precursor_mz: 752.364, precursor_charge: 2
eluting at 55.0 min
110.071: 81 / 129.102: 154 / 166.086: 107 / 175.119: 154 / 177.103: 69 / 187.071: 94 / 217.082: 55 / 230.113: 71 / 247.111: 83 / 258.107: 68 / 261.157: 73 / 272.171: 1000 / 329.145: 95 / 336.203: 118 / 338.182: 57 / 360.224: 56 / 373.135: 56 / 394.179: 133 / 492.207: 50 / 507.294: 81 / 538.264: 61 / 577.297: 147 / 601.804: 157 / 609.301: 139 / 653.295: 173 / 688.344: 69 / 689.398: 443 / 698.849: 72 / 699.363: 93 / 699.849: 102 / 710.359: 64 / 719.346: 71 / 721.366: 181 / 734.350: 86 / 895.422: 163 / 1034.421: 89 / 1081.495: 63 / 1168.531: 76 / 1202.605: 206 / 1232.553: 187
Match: VVHSDAPGEGAPDPR (0.99)
Formula: C63H98N20O23 | Backbone bonds with an ion: 7 of 14 | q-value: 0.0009 | Observed mass: 1502.713 Da | Residues whose order the peaks leave open: P7-D13
Annotated peaks: 110.071 -> immonium H; 175.119 -> y(1); 187.071 -> int. DA; 258.107 -> int. EGA; 272.171 -> y(2); 336.203 -> b(3); 538.264 -> b(5); 609.301 -> b(6); 653.295 -> y(13)++; 688.344 -> b(7)-H2O; 895.422 -> y(9); 1081.495 -> y(11); 1168.531 -> y(12); 1232.553 -> b(13)

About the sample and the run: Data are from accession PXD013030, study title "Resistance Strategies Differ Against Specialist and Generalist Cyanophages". The proteins were cleaved with trypsin. MS instrument: Q Exactive | fragmentation: HCD.